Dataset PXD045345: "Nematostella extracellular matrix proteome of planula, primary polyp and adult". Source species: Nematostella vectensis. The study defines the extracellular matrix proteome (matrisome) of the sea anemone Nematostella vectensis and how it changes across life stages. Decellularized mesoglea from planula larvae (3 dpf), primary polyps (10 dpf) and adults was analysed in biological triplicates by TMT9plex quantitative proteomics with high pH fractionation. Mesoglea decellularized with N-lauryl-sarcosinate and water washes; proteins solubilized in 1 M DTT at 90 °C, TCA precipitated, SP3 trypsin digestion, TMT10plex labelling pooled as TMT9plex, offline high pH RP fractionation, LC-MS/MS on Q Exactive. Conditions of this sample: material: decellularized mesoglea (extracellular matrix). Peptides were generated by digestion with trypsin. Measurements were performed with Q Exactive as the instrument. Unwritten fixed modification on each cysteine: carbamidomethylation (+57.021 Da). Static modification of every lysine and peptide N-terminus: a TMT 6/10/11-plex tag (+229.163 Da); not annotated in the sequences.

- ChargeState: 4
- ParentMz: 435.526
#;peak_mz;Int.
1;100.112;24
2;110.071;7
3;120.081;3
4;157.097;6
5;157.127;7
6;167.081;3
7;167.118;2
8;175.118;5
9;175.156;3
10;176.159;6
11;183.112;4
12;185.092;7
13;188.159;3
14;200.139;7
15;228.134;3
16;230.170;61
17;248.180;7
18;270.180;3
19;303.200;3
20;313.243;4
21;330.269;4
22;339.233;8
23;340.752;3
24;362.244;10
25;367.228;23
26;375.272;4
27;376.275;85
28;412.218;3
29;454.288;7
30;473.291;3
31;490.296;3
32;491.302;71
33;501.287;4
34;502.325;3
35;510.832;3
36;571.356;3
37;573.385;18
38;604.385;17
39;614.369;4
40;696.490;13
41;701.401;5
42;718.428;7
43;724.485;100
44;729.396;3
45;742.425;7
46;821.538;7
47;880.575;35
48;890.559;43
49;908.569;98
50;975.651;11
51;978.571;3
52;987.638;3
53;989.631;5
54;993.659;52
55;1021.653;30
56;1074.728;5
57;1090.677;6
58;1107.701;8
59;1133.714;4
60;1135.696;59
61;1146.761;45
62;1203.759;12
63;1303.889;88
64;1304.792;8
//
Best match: HKPSINLDK
Reliability: almost certain
Molecular formula: C70[13C]12H138N17[15N]3O20
Intensity explained: 69%
Backbone bonds with an ion: 8 of 8
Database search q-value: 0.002
Organism: Nematostella vectensis
Cleavage: one end was not made by the enzyme
Explained peaks: 724.49 b2; 908.57 b4; 376.28 y1; 491.30 y2; 230.17 tag ion; 1135.70 b6; 993.66 a5; 890.56 b4-H2O; 880.58 a4; 1021.65 b5; 367.23 b1; 604.39 y3; 696.49 a2; 339.23 a1; 1107.70 a6; 200.14 internal IN-CO; 185.09 internal PS; 718.43 y4; 821.54 b3; 110.07 H immonium; 157.10 internal PS-CO; 701.40 y4-NH3; 167.08 internal PS-H2O; 228.13 internal IN; 412.22 internal PSIN; 473.29 y2-H2O; 502.33 b5-H2O 2+